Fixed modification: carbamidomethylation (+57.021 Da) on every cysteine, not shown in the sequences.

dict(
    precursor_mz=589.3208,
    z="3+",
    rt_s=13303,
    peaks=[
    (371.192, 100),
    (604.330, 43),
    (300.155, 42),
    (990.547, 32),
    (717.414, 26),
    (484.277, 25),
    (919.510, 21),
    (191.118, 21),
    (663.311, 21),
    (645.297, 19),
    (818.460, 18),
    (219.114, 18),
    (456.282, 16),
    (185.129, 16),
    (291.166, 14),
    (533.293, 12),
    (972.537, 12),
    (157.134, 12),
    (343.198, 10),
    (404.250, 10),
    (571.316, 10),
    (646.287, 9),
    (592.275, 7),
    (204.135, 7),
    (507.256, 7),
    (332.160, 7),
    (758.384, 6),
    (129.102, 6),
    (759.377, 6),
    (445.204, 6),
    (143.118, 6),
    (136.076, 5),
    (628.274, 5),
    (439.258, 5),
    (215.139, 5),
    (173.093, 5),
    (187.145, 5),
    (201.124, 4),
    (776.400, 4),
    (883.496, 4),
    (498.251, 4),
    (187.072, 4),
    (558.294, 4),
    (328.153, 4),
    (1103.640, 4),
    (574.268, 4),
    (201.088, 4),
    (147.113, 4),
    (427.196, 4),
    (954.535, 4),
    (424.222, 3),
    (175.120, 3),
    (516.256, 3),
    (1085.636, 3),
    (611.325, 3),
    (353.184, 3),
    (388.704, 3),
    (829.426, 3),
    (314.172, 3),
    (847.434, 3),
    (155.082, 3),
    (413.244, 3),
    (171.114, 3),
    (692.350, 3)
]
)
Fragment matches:
y1-H2O: 129.102
y1: 147.113
int AT-H2O: 155.082
int AI-CO: 157.134
int AT: 173.093
int AI: 185.129
int TL-CO: 187.145
a2: 191.118
int AE: 201.088
int LS: 201.124
y2: 204.135
int TL: 215.139
b2: 219.114
y3: 291.166
int LAE: 314.172
y4: 404.250
y5: 533.293
b6-H2O: 574.268
b6: 592.275
y6: 604.330
b7-H2O: 645.297
b7-NH3: 646.287
b7: 663.311
y7: 717.414
b8-H2O: 758.384
b8: 776.400
y8: 818.460
b9-H2O: 829.426
b9: 847.434
y9: 919.510
y10-H2O: 972.537
y10: 990.547
y11: 1103.640
Putative IDs:
1. FATGTNAIATTLAELSGK, probability 0.90
Mods: none | Calculated monoisotopic mass: 1764.9258 Da | Explained intensity: 55% | Precursor neutral mass: 1764.941 Da | Residues whose order the peaks leave open: F1-A2, T3-N6

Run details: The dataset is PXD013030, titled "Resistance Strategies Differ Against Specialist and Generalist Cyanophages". Conditions of this sample: organism: Synechococcus; treatment: cyanophage infection. The peptides come from proteins digested with trypsin. Acquisition details: instrument Q Exactive, fragmentation HCD.